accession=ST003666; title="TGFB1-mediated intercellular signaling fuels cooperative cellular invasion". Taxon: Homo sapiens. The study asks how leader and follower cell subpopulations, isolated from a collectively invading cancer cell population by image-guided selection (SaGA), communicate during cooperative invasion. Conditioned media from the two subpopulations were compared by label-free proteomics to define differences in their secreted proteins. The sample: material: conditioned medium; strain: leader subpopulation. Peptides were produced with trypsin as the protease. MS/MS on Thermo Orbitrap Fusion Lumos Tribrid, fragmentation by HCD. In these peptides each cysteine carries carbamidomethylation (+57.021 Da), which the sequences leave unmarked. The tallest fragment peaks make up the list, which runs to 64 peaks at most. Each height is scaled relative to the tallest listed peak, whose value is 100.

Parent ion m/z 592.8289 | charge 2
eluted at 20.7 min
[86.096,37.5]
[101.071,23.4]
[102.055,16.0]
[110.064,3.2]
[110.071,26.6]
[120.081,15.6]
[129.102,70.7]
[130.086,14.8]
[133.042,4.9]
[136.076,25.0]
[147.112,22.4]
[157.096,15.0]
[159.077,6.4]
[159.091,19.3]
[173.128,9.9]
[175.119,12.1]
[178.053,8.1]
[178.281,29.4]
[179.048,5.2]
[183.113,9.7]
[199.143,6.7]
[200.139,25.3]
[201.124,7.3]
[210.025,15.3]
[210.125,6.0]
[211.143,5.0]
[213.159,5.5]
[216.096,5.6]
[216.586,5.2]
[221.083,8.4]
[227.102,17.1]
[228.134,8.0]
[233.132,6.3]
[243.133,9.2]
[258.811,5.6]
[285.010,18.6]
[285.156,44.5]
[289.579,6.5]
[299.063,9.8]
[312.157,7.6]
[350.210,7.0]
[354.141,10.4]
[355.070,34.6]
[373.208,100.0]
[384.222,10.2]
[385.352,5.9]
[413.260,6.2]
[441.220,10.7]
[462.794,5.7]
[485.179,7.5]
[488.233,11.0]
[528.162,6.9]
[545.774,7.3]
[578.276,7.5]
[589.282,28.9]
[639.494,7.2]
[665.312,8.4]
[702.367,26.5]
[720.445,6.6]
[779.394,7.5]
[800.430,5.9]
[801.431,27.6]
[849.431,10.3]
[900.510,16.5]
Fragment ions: y(1) (147.112), y(3) (373.208), y(4) (488.233), y(5) (589.282), y(6) (702.367), y(7) (801.431), y(8) (900.510), b(2) (157.096), b(3) (285.156), b(4) (384.222), y(1)-NH3 (130.086), a(2) (129.102), int. VV (199.143), int. VQ-CO (200.139), int. VI (213.159), int. PE (227.102), int. VQ (228.134), imm. L/I (86.096), imm. Q (101.071), imm. E (102.055)
Shortlist:
#1 GVQVVITDPEK (secure)
Molecular formula: C52H89N13O18
Precursor mass error: -1.4 ppm
Intensity explained: 54%
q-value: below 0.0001
Source protein: T-complex protein 1 subunit alpha (TCP1, P17987)
Species: Homo sapiens
Observed mass: 1183.643 Da
Order not shown by the fragments: G1-V2, P9-E10